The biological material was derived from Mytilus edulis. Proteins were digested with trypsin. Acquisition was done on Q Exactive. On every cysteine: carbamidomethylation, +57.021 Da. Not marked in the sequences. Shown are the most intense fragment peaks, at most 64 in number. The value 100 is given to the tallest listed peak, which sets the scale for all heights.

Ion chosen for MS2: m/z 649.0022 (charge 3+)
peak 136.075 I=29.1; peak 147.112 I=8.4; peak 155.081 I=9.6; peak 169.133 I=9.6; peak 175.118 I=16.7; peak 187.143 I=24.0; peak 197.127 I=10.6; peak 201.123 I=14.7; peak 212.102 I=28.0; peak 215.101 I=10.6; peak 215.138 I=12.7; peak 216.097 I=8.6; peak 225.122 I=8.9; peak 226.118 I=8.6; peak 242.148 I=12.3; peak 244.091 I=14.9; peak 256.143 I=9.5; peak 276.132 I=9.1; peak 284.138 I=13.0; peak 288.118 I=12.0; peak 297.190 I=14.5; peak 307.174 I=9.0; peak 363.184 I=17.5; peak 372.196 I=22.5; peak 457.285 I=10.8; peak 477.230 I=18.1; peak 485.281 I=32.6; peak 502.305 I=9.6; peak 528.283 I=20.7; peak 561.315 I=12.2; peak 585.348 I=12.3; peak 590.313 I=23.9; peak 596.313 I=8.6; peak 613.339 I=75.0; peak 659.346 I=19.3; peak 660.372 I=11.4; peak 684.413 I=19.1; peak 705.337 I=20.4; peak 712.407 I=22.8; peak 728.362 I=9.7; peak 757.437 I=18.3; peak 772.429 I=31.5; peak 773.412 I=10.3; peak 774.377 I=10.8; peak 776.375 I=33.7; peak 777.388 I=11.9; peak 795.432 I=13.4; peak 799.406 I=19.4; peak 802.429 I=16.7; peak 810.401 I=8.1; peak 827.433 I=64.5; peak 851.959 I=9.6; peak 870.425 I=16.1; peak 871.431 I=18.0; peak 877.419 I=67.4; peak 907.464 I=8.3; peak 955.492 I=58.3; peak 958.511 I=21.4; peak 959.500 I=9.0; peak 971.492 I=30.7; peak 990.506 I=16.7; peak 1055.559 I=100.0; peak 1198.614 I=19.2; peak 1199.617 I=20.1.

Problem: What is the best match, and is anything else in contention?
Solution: RSQLQVDQLTADLNSEK, 0.99

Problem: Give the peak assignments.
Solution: 147.11: y1+ | 288.12: internal-TAD | 307.17: b5++ | 363.18: y3+ | 372.20: b3+ | 457.29: a4+ | 477.23: y4+ | 485.28: b4+ | 585.35: a5+ | 590.31: y5+ | 596.31: b5-NH3+ | 613.34: b5+ | 684.41: a6+ | 705.34: y6+ | 712.41: b6+ | 776.38: y7+ | 810.40: b7-NH3+ | 827.43: b7+ | 877.42: y8+ | 955.49: b8+ | 990.51: y9+

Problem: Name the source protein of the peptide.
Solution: MYH9s (MEDL_12485, A0A8S3QQ76), residues 1756 to 1772.

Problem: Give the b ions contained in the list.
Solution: b3, b4, b5, b6, b7 and b8.

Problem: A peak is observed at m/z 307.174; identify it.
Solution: mz=307.174; ion=b5++; description=the first 5 residues (RSQLQ), charge 2+

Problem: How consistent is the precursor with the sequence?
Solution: -3.3 ppm, based on a calculated m/z of 649.0044.